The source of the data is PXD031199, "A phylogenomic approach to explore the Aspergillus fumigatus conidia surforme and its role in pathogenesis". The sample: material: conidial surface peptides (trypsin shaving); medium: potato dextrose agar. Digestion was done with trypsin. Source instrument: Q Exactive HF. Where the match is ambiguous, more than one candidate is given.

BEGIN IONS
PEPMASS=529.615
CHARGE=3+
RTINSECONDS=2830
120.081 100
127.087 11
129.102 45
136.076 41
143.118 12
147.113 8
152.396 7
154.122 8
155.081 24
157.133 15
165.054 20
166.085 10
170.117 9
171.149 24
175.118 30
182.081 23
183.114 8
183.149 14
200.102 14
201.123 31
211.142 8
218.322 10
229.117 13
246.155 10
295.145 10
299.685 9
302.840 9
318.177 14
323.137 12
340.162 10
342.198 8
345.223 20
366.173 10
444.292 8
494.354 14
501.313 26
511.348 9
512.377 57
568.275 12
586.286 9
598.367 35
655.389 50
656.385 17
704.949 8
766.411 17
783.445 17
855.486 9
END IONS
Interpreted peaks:
m/z 120.081: immonium F
m/z 655.389: y7
m/z 598.367: y6
m/z 201.123: VE-CO internal
m/z 175.118: y1
m/z 501.313: y5
m/z 155.081: GP internal
m/z 345.223: y3
m/z 783.445: y8
m/z 200.102: b2
m/z 229.117: VE internal
m/z 568.275: b6-H2O
m/z 127.087: GP-CO internal
m/z 340.162: b4-H2O
m/z 299.685: y6 2+
m/z 586.286: b6
m/z 444.292: y4
Top candidate: QAASVEFAQGPGVGLR (prob. 99%)
Molecular formula: C69H111N21O22
Calculated monoisotopic mass: 1585.8213 Da
Matched intensity: 47%
Bond coverage: 9 of 15
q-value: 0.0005
Source protein: Ubiquitin 3 binding protein But2 C-terminal domain-containing protein (AFUA_2G12680, Q4X0Q4)
Residues: 165-180
Precursor neutral mass: 1585.823 Da